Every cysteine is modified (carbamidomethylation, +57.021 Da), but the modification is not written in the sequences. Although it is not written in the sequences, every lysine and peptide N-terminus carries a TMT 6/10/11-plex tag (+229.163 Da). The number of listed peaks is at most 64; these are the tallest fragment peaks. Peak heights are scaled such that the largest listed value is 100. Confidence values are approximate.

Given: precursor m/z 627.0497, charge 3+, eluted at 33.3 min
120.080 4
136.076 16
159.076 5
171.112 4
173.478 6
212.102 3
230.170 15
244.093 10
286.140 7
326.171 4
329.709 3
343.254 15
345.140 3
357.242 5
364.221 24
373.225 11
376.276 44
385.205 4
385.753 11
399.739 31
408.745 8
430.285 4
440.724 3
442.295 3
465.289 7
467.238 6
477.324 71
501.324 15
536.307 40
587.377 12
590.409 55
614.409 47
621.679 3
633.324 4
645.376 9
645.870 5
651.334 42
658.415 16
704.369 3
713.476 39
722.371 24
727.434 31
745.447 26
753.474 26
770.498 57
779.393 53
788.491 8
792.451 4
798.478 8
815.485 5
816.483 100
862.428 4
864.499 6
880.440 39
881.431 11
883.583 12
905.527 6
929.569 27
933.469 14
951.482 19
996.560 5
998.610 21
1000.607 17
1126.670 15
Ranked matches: {"TVALVGLDQYITK": "99%"}
Modifications: only the fixed ones
Monoisotopic mass: 1878.1232 Da
Intensity explained: 39%
Bond coverage: 11 of 12
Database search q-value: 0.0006
From protein: Elongation factor Tu, chloroplastic (CHLRE_12g516200v5, A8JHX9)
Neutral mass: 1878.127 Da
Cleavage: one end was not made by the enzyme
Peak assignments:
136.076: Y immonium
230.170: tag ion
286.140: internal GLD
376.276: y1
430.285: b2
477.324: y2
501.324: b3
590.409: y3
614.409: b4
713.476: b5
753.474: y4
770.498: b6
864.499: y5-NH3
883.583: b7
996.560: y6
998.610: b8
1126.670: b9

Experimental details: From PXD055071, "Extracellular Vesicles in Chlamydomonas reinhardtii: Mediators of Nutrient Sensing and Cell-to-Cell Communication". The sample is from Chlamydomonas reinhardtii. Experimental condition: material: extracellular vesicles from culture medium. Proteins were digested with trypsin. Instrument and fragmentation method: Orbitrap Fusion, HCD.